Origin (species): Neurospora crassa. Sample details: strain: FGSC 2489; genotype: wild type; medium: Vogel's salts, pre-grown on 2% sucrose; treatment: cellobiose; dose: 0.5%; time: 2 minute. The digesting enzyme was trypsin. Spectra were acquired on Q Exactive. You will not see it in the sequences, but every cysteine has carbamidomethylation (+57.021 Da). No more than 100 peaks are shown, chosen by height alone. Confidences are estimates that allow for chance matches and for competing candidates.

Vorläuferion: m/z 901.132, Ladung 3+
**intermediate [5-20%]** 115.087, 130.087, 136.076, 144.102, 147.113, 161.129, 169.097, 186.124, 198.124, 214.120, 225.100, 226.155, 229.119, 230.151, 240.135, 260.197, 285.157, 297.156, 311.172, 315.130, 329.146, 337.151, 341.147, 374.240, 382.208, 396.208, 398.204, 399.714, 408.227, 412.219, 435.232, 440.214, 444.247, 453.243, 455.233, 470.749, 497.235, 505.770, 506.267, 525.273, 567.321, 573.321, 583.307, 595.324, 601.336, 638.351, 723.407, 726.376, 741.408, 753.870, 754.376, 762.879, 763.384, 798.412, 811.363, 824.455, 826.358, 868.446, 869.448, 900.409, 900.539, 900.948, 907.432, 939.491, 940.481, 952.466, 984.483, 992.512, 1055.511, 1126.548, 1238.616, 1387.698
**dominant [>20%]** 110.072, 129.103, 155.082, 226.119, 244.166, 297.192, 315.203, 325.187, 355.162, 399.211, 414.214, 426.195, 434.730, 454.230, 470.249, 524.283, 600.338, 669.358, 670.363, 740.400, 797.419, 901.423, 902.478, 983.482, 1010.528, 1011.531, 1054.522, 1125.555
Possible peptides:
1. DATKPAAAAAAAPGAVELAANEAPQEAPK (99%)
Mods: none
Chemical formula: C116H189N33O41
Explained intensity: 61%
Bond coverage: 15 of 28
From protein: Uncharacterized protein (NCU04843, V5IKW1)
Protein positions: 61-89
Observed mass: 2700.374 Da
Explained peaks: internal APG (226.119); y6 (669.358); b12 (1010.528); y1-H2O (129.103); y2 (244.166); internal PGAVE (454.230); internal PQE (355.162); internal PGAV (325.187); y7 (740.400); y3-H2O (297.192); b12 13C (1011.531); b10^2 (434.730); y3 (315.203); b9^2 (399.211); b11^2 (470.249); y6 13C (670.363); y9 (983.482); y11 (1125.555); y10 (1054.522); b9 (797.419); internal PAAA (311.172); y8 (869.448); b11 (939.491); internal PAAAA (382.208); b11^2 13C (470.749); internal AAA (214.120); b12-H2O (992.512); y4 (444.247); b12^2 (505.770); y7 13C (741.408); b10 (868.446); internal PQE-H2O (337.151); y1 (147.113); internal PAA (240.135); internal PGAVE 13C (455.233); b8 (726.376); y2-H2O (226.155); internal PAAAAA (453.243); b10^2 13C (435.232); internal APQ (297.156); b4-H2O (398.204); b9^2 13C (399.714); internal AAAA (285.157); y9 13C (984.483); b12^2 13C (506.267); internal QEA (329.146); internal ANE (315.130); y1-NH3 (130.087)